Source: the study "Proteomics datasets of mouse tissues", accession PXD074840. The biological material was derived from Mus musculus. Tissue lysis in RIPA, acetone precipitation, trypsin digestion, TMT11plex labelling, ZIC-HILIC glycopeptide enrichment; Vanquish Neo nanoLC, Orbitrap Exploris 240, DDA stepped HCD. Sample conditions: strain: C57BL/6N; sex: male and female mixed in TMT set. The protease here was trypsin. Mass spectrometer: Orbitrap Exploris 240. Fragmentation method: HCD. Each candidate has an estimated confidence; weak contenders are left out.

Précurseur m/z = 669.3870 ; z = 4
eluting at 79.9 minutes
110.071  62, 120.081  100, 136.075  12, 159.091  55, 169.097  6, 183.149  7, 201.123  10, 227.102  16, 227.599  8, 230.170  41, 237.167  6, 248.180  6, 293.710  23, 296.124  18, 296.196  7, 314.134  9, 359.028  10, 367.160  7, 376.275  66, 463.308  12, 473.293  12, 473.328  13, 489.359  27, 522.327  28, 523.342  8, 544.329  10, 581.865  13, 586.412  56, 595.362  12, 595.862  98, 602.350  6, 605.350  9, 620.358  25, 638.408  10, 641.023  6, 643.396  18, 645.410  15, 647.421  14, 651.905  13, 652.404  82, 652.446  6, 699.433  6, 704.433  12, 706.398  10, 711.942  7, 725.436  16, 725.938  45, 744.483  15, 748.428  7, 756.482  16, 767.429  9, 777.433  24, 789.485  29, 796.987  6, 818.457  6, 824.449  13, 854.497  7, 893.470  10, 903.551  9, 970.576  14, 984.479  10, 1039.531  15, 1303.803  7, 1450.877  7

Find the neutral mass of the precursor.
It is 2673.519 Da, since (m/z − 1.00728) × 4 gives that value.

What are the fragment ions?
120.08	imm. F
376.28	y1
230.17	cleaved tag
789.49	y10(2+)
489.36	y2
620.36	b4
643.40	internal-GIDK(+229.16)
824.45	b6
704.43	y8(2+)
473.29	b3
638.41	y7-NH3(2+)
984.48	b7
767.43	b5
602.35	b4-H2O

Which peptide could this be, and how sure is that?
* (+229.16)-AATFFGC(+57.02)IGIDK(+229.16)FGEILK(+229.16) | 99%
Another precursor seems to contribute: (+229.16)-K(+229.16)EDLVFIFWAPESAPLK(+229.16) (4+), giving y3 586.41, y5 744.48, y7 970.58, b7 1303.80, b8 1450.88